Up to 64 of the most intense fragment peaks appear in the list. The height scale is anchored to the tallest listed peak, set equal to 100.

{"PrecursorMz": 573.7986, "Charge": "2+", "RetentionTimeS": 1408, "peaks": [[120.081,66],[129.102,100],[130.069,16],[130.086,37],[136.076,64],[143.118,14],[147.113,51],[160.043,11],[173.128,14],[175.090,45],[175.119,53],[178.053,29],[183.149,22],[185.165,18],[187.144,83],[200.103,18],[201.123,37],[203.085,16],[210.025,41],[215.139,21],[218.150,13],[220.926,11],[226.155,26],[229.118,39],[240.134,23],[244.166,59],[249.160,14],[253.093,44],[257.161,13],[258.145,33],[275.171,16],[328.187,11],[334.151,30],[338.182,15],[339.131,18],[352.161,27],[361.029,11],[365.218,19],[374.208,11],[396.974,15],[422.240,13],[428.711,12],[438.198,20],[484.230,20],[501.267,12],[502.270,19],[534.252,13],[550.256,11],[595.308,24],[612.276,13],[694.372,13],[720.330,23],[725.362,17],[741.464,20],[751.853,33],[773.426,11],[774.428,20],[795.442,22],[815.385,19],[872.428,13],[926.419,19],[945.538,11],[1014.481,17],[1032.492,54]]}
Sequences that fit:
  HDVPYLFQK [very likely]
Elemental formula: C55H79N13O14
Theoretical neutral mass: 1145.5869 Da
Bond coverage: 6 of 8
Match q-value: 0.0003
Protein's organism: Homo sapiens
Residues the ladder does not order: H1-D2, P4-Y5
Interpreted peaks:
y1	147.113
y2	275.171
y3	422.240
y6	795.442
b2	253.093
b3	352.161
b5	612.276
b6	725.362
b7	872.428
y1-H2O	129.102
y1-NH3	130.086
y2-H2O	257.161
y2-NH3	258.145
b3-H2O	334.151
internal PYL	374.208
imm. F	120.081
imm. Y	136.076

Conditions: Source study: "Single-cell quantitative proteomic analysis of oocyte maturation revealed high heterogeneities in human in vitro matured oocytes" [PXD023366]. Sample: Homo sapiens. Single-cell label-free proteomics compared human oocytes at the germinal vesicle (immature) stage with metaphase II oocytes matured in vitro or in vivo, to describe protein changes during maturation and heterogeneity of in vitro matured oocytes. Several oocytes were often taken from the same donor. Experimental condition: material: oocyte (single cell); time: germinal vesicle stage; treatment: none (immature). Protein cleavage by trypsin. MS2 spectra: HCD, acquired on Q Exactive HF.